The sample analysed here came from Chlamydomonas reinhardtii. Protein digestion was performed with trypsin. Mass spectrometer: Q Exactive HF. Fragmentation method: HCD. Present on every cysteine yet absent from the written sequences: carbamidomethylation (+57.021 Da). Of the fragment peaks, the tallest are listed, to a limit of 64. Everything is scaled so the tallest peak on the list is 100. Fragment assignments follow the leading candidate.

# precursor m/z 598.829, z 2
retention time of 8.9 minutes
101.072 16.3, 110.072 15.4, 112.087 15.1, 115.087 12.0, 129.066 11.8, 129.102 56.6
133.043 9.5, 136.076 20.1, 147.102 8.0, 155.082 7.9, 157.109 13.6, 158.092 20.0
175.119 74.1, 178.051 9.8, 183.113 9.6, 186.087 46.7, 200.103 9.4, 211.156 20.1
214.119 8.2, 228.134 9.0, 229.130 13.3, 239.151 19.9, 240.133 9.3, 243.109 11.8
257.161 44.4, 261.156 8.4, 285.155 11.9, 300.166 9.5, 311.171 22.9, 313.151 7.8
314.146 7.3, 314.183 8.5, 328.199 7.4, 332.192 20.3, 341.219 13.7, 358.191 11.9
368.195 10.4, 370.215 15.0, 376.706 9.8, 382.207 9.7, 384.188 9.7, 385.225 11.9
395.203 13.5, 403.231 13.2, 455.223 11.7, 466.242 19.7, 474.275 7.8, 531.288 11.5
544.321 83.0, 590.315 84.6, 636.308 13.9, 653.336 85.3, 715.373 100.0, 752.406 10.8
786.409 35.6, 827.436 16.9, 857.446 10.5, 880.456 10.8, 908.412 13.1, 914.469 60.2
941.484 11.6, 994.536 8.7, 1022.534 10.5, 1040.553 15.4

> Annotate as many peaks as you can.
y1+ +R at 175.119, y5+ at 544.321, y8+ +PAD at 827.436, y9+ +N at 941.484, y10+ +V at 1040.553, b3+ +RVN at 370.215, b6+ +PAD at 653.336, b7+ +V at 752.406, b7++ at 376.706, b8+ +Q at 880.456, b10+ +AA at 1022.534, y1-H2O+ at 157.109, y1-NH3+ at 158.092, y2-NH3+ at 229.130, y3-NH3+ at 300.166, b2-NH3+ at 239.151, b6-NH3+ at 636.308, b7-NH3++ at 368.195, a10+ at 994.536, prec-NH3++ at 590.315, int. VNP at 311.171, int. VNPA at 382.207, Imm-Q at 101.072, Imm-R-NH3 at 112.087

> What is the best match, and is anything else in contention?
RVNPADVQAAR
Confidence in the match: 99%

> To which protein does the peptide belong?
Dynein regulatory complex subunit 3 (DRC3, A8IVX2), residues 194 to 204.